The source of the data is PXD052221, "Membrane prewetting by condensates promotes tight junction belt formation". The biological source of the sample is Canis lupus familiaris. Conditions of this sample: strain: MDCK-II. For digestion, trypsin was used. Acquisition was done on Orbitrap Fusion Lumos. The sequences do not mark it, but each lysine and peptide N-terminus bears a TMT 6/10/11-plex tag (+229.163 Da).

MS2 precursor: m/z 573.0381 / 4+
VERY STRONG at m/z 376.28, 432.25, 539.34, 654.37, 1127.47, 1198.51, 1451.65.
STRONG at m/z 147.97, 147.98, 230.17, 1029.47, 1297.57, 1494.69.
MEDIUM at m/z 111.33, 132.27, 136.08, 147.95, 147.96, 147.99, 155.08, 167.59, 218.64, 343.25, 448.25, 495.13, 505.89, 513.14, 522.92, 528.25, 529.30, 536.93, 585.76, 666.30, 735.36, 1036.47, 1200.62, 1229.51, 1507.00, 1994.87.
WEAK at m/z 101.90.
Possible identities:
1. MAPYQGPDAVPGALDYK and a calcium ion in place of two protons (+37.947 Da), position not fixed by the fragments (very likely)
Neutral mass: 2288.123 Da
Assignments: 136.08 [immonium Y], 155.08 [internal-GP], 230.17 [tag ion], 376.28 [y1], 432.25 [b2], 529.30 [b3], 539.34 [y2], 654.37 [y3], 735.36 [y12²⁺], 1127.47 [b8], 1198.51 [b9], 1297.57 [b10], 1451.65 [b12]